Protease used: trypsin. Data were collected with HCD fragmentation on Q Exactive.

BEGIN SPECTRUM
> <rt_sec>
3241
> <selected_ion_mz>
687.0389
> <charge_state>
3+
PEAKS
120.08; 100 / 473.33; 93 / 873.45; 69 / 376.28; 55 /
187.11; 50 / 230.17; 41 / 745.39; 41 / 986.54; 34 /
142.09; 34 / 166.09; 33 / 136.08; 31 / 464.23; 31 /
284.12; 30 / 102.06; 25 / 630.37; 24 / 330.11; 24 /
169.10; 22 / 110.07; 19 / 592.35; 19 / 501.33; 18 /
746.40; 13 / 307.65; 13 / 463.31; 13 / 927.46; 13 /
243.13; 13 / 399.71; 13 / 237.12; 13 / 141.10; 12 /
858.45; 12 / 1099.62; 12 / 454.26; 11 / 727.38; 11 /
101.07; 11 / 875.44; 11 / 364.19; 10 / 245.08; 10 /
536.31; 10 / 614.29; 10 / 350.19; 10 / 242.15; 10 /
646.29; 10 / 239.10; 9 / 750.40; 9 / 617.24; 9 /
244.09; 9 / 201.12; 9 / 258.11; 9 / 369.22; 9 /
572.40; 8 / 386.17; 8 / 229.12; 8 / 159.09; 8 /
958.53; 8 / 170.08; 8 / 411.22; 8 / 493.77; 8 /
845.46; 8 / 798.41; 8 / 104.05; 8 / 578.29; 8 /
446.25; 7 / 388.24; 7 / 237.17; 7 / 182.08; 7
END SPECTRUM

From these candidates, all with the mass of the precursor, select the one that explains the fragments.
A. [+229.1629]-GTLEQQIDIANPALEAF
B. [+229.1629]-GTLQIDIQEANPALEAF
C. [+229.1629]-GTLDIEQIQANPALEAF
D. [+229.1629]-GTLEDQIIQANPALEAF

D; [+229.1629]-GTLEDQIIQANPALEAF.

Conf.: very strong
Ions assigned:
y1+ 166.09
y2+ 237.12
b2+ 388.24
b3+ 501.33
b4+ 630.37
b6+ 873.45
b7+ 986.54
b8+ 1099.62
b5-H2O+ 727.38
a3+ 473.33
a6+ 845.46
int(PALE) 411.22
immonium Q 101.07
immonium E 102.06
immonium F 120.08
tag ion 230.17